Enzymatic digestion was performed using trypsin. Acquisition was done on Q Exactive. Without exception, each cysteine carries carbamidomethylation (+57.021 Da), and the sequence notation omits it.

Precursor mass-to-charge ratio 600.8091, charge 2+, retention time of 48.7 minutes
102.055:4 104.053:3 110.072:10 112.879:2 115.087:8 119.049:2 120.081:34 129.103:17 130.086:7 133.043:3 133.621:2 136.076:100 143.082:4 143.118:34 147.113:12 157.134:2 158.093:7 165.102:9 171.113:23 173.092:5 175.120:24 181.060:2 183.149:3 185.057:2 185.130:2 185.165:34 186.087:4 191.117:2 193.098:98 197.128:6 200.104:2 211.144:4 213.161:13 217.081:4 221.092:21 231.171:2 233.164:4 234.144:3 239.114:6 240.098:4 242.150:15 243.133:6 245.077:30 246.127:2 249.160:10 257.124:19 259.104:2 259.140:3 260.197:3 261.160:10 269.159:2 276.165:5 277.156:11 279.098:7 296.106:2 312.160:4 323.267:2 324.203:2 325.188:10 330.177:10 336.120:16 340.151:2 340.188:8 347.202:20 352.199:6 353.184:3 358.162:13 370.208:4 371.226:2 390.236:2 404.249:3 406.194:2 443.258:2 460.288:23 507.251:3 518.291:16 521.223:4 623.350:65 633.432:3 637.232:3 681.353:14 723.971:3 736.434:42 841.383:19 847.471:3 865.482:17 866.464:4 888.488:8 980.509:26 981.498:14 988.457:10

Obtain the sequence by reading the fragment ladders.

Taking the precursor at m/z 600.8091 with its charge of 2+, we get a neutral mass of 1199.604 Da.

y ions read from the C-terminal end; the starting point is water plus a proton (19.018):
y1 147.113: +128.095 = K
y2 260.197: +113.084 = L/I
y4 404.249: +144.052 = a gap consistent with G + S
y? 518.291: +114.042 = tentatively N, or G + G
y? 681.353: +163.062 = Y
y? 841.383: +160.030 = C(+57.02)
y? 988.457: +147.074 = F
Difference between MH+ and the last y ion: 212.15 = a gap consistent with L/I + V

These steps get as far as [212.15]FCY[114.042][144.052]LK, leaving the gaps open. L stands for leucine or isoleucine, which have the same mass.

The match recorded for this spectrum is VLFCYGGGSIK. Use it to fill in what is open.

Gap 212.15 -> VL (212.152)
Gap 114.042 -> GG (114.043)
Gap 144.052 -> GS (144.053)
Calculated mass 1199.601 Da; observed 1199.604 Da.

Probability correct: 99%
Peak annotations: 120.081 Imm-F; 129.103 y1-H2O; 130.086 y1-NH3; 133.043 Imm-C(cam); 136.076 Imm-Y; 147.113 y1; 185.165 a2; 213.161 b2; 259.104 GGGS internal; 260.197 y2; 404.249 y4; 443.258 y5-H2O; 518.291 y6; 681.353 y7; 841.383 y8; 988.457 y9
Likely also present: GYDELYIATR (2+, m/z 600.80): 175.120 y1; 221.092 b2; 276.165 y2; 336.120 b3; 347.202 y3; 460.288 y4; 623.350 y5; 736.434 y6; 865.482 y7; 980.509 y8